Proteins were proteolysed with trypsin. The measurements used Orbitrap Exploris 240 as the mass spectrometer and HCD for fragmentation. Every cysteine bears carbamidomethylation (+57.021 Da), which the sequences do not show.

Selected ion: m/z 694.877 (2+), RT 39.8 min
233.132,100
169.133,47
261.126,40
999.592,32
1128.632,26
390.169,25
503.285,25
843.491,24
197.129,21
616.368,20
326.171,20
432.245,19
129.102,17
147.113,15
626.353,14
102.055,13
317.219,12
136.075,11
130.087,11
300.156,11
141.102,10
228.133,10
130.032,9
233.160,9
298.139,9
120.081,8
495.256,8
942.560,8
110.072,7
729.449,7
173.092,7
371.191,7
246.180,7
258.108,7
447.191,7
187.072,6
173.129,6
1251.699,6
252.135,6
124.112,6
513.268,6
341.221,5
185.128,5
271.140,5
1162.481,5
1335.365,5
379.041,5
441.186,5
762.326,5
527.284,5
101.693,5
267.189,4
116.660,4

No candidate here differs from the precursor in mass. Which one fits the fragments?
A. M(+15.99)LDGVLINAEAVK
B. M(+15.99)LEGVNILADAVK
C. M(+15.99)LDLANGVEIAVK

B. A count of matched b and y ions gives 5 for A, 14 for B and 5 for C.

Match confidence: confident, 99%
Fragment ions: 102.055 [E immonium], 129.102 [y1-18], 130.087 [y1-17], 147.113 [y1], 185.128 [internal LA], 187.072 [internal EG], 197.129 [b2-64], 228.133 [internal NI], 233.132 [a2], 246.180 [y2], 258.108 [internal ADA], 261.126 [b2], 271.140 [internal GVN], 300.156 [internal LEG], 317.219 [y3], 326.171 [b3-64], 341.221 [internal NIL], 371.191 [internal LADA], 390.169 [b3], 432.245 [y4], 447.191 [b4], 503.285 [y5], 616.368 [y6], 729.449 [y7], 843.491 [y8], 942.560 [y9], 999.592 [y10], 1128.632 [y11]